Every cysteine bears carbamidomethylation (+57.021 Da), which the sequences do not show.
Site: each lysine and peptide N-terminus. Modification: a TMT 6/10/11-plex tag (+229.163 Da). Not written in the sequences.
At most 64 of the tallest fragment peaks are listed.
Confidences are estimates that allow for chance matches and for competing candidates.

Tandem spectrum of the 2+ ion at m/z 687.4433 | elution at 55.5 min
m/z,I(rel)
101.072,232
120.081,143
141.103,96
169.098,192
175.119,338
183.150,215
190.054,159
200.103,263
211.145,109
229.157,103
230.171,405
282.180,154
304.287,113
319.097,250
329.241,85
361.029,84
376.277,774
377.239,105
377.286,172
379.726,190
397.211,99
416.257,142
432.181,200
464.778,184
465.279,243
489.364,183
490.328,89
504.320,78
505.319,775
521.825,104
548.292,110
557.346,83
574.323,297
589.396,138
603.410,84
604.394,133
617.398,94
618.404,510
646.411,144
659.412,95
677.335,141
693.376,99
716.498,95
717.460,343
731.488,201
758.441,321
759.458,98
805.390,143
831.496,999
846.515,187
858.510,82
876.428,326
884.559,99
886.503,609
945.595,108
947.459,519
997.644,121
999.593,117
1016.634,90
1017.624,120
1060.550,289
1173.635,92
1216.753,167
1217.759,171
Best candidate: FILILEQIR - 0.90
Modifications: only the fixed ones
Precursor error: +5.5 ppm
Intensity explained: 14%
Protein's organism: Rattus norvegicus
Precursor neutral mass: 1372.872 Da
Order not fixed by the main ion series: L5-E6, Q7-I8
Fragment annotation: Q immonium at 101.072; F immonium at 120.081; y1 at 175.119; cleaved tag at 230.171; b1 at 377.239; y3 at 416.257; b2 at 490.328; b3 at 603.410; b4 at 716.498; y7 at 884.559; y8 at 997.644
Another precursor seems to contribute: MVGGIAQIIAAQEEMLR, 3+, precursor 687.05. Ions: y4 at 548.292; b4 at 574.323; y5 at 677.335; b6 at 758.441; y6 at 805.390; y7 at 876.428; b7 at 886.503; y8 at 947.459; b8 at 999.593; y9 at 1060.550; y10 at 1173.635

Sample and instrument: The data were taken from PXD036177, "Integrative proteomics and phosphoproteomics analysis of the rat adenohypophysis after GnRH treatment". Organism of origin: Rattus norvegicus. The sample: material: adenohypophysis; multiplexed conditions: negative control and GnRH (gonadorelin) treated. Proteolysis: trypsin. Fragmentation was carried out by HCD, with Q Exactive HF as the instrument.